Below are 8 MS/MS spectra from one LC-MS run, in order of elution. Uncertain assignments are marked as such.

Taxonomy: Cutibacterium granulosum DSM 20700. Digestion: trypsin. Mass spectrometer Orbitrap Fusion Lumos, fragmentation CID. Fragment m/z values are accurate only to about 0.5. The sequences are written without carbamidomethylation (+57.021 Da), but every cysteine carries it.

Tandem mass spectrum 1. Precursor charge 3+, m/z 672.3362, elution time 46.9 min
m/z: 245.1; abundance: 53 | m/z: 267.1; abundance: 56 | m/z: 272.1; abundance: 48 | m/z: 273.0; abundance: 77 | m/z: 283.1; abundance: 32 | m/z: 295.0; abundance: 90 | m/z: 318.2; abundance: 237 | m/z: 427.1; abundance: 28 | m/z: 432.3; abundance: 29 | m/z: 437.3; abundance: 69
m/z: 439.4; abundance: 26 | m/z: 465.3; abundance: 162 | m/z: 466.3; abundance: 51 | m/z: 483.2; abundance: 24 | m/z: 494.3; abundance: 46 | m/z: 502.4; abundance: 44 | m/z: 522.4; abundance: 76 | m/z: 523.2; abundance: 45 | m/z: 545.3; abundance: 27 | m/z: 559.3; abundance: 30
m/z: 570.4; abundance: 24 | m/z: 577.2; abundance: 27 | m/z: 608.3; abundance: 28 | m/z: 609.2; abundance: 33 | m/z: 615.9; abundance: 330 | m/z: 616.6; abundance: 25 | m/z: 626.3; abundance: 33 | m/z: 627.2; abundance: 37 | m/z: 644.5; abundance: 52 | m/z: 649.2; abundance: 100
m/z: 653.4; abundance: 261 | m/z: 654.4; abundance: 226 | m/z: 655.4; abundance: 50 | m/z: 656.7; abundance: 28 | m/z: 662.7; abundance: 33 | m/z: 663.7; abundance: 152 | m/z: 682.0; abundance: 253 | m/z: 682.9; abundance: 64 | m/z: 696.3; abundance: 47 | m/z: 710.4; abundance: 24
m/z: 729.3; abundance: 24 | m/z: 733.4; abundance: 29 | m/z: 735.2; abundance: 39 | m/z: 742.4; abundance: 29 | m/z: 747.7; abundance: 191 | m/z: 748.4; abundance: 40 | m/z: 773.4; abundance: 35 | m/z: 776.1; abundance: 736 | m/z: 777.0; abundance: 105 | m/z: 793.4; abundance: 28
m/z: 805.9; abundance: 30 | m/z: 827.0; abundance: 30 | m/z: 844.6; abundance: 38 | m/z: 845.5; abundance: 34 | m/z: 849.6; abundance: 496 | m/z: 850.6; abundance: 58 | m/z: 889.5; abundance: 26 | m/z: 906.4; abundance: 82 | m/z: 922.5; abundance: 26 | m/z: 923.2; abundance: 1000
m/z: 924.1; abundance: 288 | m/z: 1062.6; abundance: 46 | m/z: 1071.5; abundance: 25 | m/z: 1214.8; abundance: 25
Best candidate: not identified
Neutral mass: 2013.987 Da

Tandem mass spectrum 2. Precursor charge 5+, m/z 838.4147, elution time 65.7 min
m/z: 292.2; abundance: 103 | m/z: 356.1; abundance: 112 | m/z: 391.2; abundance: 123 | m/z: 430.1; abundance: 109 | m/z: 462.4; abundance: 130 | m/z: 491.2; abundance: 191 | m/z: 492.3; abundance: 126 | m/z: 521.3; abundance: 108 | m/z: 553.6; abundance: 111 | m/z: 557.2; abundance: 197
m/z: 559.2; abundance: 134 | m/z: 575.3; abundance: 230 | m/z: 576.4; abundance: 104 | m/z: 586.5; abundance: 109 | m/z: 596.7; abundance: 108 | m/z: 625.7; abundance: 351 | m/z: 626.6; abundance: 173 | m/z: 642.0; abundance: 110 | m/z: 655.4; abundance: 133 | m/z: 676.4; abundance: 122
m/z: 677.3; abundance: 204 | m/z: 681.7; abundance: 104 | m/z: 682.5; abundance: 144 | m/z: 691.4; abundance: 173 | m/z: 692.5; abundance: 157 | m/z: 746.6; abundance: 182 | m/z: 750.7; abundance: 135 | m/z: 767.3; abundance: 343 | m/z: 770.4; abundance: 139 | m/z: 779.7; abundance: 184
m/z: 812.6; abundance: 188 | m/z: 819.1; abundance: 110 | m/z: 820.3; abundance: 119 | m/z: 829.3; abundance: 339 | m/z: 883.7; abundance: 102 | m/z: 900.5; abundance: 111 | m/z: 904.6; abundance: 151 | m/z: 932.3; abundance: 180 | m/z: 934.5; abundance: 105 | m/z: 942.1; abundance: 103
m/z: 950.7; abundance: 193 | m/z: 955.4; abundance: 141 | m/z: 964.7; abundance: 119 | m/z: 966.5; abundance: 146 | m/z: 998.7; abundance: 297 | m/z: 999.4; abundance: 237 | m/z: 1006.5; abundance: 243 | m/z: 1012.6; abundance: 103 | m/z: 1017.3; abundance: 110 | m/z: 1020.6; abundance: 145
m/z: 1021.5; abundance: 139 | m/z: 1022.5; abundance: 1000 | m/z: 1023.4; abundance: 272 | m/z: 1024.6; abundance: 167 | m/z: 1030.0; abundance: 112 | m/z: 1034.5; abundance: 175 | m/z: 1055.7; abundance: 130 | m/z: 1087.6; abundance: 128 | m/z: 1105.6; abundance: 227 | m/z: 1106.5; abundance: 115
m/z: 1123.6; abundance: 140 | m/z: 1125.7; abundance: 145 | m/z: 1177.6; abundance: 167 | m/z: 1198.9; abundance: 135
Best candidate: unknown
Neutral mass: 4187.037 Da

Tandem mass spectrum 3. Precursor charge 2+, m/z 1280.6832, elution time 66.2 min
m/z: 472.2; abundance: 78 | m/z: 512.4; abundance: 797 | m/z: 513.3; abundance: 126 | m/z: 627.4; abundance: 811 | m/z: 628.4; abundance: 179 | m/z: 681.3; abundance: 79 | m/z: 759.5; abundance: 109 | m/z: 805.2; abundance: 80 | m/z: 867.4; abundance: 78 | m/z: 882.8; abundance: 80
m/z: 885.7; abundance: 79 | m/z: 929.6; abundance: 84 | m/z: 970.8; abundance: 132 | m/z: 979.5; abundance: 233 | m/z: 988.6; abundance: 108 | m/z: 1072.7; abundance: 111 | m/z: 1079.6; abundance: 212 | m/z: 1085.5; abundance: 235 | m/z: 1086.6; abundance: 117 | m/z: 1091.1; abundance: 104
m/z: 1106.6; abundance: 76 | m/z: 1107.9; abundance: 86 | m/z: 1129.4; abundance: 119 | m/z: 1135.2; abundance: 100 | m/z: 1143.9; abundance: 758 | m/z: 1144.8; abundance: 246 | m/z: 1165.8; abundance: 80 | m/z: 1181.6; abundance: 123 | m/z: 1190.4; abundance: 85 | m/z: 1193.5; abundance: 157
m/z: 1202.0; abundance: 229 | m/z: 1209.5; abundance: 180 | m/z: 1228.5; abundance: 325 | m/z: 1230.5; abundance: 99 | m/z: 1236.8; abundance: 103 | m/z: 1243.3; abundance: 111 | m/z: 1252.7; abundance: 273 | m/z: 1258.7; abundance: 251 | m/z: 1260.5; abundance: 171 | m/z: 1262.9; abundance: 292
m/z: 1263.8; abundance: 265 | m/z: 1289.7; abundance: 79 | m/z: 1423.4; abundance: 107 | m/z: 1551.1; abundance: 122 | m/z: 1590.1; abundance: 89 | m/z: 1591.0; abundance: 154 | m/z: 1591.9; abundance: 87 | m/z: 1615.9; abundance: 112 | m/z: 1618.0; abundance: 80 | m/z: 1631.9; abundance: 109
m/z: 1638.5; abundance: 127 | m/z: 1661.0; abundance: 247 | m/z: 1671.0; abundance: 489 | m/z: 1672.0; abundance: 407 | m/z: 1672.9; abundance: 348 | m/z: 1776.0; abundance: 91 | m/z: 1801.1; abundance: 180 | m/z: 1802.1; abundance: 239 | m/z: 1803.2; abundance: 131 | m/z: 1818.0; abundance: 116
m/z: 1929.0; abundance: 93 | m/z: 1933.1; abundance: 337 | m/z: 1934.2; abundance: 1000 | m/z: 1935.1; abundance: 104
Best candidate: TGDESIRPNPLVGVLGVIDDVHTR at M+1 (prob. 0.85)
Formula: C110H183N33O37 | Matched intensity: 31% | From protein: Phosphoribosylformylglycinamidine synthase subunit PurL (purL, A0A9X5R4J5) | Protein's organism: Cutibacterium granulosum | Neutral mass: 2559.352 Da (M+1 peak)
Fragment matches:
b5-H2O: 472.2
y4: 512.4
y4 isotope: 513.3
y5: 627.4
y5 isotope: 628.4
y13-H2O^2+: 681.3
b7: 759.5
y10-H2O: 1106.6
y21^2+: 1143.9
y15: 1590.1
y17: 1801.1
y17 isotope: 1802.1
b18: 1818.0
b19: 1933.1

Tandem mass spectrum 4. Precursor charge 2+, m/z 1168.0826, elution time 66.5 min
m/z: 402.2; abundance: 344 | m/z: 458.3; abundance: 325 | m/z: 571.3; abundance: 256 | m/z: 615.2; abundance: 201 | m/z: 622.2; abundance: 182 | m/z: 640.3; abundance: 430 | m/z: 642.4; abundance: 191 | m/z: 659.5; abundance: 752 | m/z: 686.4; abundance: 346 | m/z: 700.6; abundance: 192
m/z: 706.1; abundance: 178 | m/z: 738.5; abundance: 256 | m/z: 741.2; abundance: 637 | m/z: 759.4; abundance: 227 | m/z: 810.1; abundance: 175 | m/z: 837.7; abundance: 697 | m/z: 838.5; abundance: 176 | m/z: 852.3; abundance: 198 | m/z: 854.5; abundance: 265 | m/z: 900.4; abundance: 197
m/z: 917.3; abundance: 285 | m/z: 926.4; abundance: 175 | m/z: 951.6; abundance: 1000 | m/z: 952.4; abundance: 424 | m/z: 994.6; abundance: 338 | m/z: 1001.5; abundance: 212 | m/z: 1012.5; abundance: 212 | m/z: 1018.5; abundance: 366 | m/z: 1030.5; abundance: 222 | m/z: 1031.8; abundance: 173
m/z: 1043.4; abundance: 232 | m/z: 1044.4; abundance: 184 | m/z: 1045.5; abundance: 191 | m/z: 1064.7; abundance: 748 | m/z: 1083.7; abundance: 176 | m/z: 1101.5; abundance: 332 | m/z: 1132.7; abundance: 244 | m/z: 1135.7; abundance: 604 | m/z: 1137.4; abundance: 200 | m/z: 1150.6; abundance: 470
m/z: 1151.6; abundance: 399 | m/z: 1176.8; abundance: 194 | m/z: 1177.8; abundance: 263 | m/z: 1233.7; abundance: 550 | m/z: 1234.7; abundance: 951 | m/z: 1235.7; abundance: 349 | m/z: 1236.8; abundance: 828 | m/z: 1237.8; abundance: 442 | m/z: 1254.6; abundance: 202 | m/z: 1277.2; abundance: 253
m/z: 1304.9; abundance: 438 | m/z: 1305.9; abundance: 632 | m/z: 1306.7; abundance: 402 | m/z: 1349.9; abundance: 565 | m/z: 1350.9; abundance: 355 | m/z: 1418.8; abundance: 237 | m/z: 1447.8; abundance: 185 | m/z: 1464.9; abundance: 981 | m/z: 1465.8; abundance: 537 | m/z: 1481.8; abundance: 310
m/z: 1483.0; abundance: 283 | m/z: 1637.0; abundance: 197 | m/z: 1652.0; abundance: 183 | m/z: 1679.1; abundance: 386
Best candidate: AEAEGAESTAIAGPINYTVTVGGR at M+1 (prob. 0.50); AEAEGAESTAIAGPIN[+0.9840]YTVTVGGR (prob. 0.35)
From protein: Oxaloacetate decarboxylase (H641_04583, U1FCV3) | Protein's organism: Cutibacterium granulosum | Neutral mass: 2334.151 Da (M+1 peak)
Fragment matches, taking the likeliest candidate:
b5: 458.3
y6-NH3: 571.3
b7-H2O: 640.3
y14-H2O^2+: 700.6
y8: 852.3
b10: 917.3
b11-H2O: 1012.5
b11: 1030.5
b12: 1101.5
y11: 1176.8
y12: 1233.7
y13: 1304.9

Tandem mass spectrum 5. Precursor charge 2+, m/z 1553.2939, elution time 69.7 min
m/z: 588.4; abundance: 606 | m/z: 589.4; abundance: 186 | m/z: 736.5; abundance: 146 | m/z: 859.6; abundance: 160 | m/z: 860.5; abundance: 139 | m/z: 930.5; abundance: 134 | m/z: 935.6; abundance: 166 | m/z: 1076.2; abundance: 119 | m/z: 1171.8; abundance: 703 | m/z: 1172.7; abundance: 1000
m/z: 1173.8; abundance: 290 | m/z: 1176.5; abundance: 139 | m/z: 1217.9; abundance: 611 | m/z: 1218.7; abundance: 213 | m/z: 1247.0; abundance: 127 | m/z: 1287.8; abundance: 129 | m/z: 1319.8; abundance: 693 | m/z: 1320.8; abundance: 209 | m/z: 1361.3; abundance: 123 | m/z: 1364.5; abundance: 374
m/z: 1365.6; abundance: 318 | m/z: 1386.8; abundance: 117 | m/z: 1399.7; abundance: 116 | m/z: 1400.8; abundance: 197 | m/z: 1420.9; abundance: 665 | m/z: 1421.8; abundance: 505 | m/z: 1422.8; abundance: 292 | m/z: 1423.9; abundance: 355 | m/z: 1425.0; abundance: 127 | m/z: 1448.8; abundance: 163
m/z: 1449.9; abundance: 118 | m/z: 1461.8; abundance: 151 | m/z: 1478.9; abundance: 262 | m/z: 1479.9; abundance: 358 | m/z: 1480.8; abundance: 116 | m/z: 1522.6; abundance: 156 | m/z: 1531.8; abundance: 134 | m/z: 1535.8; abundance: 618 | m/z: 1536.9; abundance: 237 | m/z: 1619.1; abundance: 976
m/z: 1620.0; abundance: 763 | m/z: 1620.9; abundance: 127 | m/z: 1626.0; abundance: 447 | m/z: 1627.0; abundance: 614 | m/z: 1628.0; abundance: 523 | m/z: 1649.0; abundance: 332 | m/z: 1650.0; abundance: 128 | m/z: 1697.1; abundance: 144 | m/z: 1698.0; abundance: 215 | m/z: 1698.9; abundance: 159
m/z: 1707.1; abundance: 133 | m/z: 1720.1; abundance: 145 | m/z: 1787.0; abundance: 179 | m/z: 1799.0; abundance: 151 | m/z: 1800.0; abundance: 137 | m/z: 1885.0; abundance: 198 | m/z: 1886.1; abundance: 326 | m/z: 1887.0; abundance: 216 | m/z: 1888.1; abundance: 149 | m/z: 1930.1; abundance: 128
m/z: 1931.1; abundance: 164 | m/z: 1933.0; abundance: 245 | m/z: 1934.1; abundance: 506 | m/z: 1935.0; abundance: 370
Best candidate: GEKFTVNTLTGASTAPELDGALAGVDGIGWR at M+2 (prob. 0.80); GEKFTVN[+0.9840]TLTGASTAPELDGALAGVDGIGWR at M+1 (prob. 0.10)
Neutral mass: 3104.573 Da (M+2 peak)
Fragment matches, taking the likeliest candidate:
y5: 588.4
y5 isotope: 589.4
y8 or b8-H2O: 859.6
y9: 930.5
y12: 1171.8
y14: 1399.7
b15-NH3: 1461.8
b15: 1478.9
y16: 1626.0
y17: 1697.1
y19: 1885.0
b19: 1933.0

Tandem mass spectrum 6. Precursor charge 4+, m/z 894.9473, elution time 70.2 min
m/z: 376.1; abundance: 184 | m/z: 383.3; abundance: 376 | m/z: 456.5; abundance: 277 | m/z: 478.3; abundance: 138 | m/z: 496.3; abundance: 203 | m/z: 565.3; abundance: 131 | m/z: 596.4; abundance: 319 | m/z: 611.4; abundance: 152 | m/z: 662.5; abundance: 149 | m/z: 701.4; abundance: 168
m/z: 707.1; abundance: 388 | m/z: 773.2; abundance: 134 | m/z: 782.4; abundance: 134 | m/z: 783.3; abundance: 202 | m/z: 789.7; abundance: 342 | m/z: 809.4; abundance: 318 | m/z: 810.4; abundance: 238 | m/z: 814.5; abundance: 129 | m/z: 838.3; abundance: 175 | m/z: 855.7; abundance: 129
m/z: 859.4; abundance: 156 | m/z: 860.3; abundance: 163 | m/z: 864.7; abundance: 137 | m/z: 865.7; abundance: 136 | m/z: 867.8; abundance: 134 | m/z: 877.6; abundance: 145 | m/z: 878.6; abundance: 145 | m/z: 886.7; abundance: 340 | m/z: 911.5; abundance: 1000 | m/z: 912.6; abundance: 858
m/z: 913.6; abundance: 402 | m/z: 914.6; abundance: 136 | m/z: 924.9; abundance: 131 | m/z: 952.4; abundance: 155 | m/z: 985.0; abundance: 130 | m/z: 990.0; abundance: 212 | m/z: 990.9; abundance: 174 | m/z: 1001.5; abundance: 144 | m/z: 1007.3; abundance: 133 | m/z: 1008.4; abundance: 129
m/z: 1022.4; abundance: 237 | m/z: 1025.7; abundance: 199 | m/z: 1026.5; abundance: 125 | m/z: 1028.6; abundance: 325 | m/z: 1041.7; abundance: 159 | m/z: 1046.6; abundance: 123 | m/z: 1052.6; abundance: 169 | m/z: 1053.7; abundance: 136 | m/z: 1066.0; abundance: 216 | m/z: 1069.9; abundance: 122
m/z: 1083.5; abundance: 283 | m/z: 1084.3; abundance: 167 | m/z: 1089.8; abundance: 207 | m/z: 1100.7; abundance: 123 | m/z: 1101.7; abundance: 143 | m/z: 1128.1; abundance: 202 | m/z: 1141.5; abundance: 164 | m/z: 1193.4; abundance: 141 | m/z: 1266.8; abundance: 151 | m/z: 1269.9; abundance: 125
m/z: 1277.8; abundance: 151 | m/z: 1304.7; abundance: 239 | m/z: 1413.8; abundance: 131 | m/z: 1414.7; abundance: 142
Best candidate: TPLAIN[+0.9840]SGSGFAFIDHTGDVYPSGFLPIHCGSIK (prob. 0.80)
Neutral mass: 3575.760 Da
Fragment matches:
b4: 383.3
y8^2+: 456.5
b5-H2O: 478.3
b5: 496.3
b6: 611.4
y6: 701.4
y13^2+: 707.1
y7: 814.5
y8: 911.5
b19^2+: 952.4
b20^2+: 1001.5
b11: 1046.6

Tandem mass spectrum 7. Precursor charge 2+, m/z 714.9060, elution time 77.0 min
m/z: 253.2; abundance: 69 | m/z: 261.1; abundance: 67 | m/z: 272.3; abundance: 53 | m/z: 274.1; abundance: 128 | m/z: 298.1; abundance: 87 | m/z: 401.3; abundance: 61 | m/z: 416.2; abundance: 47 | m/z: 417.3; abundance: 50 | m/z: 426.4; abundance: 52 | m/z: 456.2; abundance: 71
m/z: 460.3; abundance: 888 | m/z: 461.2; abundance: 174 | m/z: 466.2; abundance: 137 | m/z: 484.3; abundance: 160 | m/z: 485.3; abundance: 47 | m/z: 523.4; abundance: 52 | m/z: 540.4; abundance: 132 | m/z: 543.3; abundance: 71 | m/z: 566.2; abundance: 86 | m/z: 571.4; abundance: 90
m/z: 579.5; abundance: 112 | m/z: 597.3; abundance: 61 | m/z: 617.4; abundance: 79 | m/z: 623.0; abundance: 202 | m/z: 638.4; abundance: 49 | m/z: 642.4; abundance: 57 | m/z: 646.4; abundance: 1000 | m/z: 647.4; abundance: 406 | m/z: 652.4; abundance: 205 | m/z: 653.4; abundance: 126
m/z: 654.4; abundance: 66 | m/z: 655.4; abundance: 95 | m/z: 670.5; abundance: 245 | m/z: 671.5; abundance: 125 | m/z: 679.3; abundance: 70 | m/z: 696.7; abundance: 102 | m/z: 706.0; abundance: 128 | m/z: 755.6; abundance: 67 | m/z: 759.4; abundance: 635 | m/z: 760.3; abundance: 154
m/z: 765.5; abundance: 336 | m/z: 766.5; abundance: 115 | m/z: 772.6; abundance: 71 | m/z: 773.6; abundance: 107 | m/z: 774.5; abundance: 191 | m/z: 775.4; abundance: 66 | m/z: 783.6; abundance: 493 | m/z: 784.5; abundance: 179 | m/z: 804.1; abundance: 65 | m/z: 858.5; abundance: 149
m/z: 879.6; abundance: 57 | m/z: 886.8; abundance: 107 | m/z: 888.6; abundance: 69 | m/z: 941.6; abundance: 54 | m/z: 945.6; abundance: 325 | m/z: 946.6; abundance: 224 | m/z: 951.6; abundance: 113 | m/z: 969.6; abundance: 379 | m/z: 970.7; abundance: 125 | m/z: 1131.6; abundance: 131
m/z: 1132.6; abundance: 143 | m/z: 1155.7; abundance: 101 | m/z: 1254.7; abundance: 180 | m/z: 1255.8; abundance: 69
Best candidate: ALLWSVLWN[+0.9840]AVR (prob. 0.90)
Formula: C69H105N17O16 | Error: +3.4 ppm | Matched intensity: 78% | Neutral mass: 1427.797 Da
Fragment matches:
y2: 274.1
b3: 298.1
y4: 460.3
y4 isotope: 461.2
b4-H2O: 466.2
b4: 484.3
b4 isotope: 485.3
a5: 543.3
y9^2+: 566.2
b5: 571.4
y10^2+: 623.0
a6: 642.4
y5: 646.4
y5 isotope: 647.4
b6-H2O: 652.4
b6: 670.5
b6 isotope: 671.5
p-H2O^2+: 706.0
a7: 755.6
y6: 759.4
y6 isotope: 760.3
b7-H2O: 765.5
b7-H2O isotope: 766.5
b7: 783.6
b7 isotope: 784.5
y7: 858.5
a8: 941.6
y8: 945.6
y8 isotope: 946.6
b8-H2O: 951.6
b8: 969.6
b8 isotope: 970.7
y9: 1131.6
b10: 1155.7
b11: 1254.7
b11 isotope: 1255.8

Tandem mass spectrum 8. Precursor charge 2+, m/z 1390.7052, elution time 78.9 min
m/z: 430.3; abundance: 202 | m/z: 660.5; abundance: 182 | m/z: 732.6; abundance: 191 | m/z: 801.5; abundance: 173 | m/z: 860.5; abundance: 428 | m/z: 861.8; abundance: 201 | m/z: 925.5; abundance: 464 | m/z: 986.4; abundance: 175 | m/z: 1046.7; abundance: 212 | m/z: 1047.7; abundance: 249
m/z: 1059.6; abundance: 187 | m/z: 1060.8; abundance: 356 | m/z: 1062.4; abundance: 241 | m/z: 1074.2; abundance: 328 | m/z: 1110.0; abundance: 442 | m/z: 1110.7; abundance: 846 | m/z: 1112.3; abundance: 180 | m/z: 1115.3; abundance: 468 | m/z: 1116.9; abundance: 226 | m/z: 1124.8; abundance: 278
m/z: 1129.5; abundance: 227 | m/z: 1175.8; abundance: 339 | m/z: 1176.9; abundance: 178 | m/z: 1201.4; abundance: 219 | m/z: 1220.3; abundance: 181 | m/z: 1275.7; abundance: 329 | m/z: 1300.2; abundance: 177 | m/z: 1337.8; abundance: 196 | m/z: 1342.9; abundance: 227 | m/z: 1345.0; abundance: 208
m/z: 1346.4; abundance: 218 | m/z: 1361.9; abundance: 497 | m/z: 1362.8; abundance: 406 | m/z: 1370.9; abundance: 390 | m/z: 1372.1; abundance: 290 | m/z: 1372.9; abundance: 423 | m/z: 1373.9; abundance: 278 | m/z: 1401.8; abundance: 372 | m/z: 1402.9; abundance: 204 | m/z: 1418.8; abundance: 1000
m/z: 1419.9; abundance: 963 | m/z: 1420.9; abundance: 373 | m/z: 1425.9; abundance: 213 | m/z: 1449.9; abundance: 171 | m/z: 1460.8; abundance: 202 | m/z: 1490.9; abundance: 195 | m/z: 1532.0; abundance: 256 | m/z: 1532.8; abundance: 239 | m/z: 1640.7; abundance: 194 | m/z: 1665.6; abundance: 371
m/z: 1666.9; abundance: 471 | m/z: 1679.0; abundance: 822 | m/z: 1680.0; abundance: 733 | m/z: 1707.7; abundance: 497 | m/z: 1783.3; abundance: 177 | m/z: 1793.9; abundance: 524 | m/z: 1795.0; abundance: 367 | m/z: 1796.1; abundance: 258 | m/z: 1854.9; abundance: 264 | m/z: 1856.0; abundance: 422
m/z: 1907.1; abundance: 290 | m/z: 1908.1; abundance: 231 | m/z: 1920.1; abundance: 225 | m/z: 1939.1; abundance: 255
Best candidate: SMVEDTPILDFIGSVEADTVSN[+0.9840]ALKK (prob. 0.85)
Formula: C121H198N28O44S | Error: +4.4 ppm | Matched intensity: 23% | From protein: 2',3'-cyclic-nucleotide 2'-phosphodiesterase (H641_09413, U1G9W0) | Protein's organism: Cutibacterium granulosum | Neutral mass: 2779.396 Da
Fragment matches:
a7: 732.6
y8: 861.8
y10: 1047.7
y20^2+: 1059.6
y12: 1275.7
b12: 1361.9
b13: 1418.8
y14: 1419.9
y14 isotope: 1420.9
y16: 1680.0
b18: 1920.1